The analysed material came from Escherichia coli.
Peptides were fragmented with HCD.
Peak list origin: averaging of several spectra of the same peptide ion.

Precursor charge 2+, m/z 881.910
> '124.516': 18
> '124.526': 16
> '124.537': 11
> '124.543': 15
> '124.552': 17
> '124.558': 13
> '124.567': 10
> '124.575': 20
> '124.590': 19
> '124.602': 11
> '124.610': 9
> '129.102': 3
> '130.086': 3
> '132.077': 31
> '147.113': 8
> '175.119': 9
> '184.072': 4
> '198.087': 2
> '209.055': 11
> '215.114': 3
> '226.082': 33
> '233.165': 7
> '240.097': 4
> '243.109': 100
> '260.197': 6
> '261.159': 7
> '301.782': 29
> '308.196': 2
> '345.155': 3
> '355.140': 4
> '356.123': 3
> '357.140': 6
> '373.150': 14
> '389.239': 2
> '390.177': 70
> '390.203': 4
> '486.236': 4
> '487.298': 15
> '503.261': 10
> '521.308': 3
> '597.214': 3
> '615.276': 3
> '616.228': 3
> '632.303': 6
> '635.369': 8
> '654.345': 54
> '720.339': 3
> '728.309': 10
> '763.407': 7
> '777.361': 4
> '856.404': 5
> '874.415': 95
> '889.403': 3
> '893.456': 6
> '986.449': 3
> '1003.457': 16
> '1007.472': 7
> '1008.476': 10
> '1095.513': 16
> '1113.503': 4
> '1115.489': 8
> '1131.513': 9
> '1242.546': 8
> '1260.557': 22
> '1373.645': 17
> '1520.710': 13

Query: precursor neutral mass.
1761.805 Da, found by subtracting 1.00728 from the m/z and multiplying the difference by 2.

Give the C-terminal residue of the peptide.
Lysine, K.

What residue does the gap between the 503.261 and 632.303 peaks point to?
A gap of 129.042 fits glutamate (E), residue mass 129.043.

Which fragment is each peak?
y(1) (147.113); y(2) (260.197); y(3) (389.239); y(6) (720.339); y(7) (777.361); y(8) (874.415); y(9) (1003.457); y(10) (1131.513); y(11) (1260.557); y(12) (1373.645); y(13) (1520.710); b(2) (243.109); b(3) (390.177); b(4) (503.261); b(5) (632.303); b(7) (889.403); b(8) (986.449); y(1)-H2O (129.102); y(1)-NH3 (130.086); y(8)-H2O (856.404); y(11)-H2O (1242.546); b(2)-NH3 (226.082); b(3)-NH3 (373.150); b(4)-NH3 (486.236); b(5)-NH3 (615.276); a(2) (215.114); internal FL-CO (233.165); internal FL (261.159); internal PGSD (357.140); internal FLE (390.203)

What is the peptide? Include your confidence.
NQFLEQEPGSDEEIK, secure

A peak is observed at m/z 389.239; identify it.
m/z 389.239 is assigned as y(3), that is, the last 3 residues (EIK), charge 1+.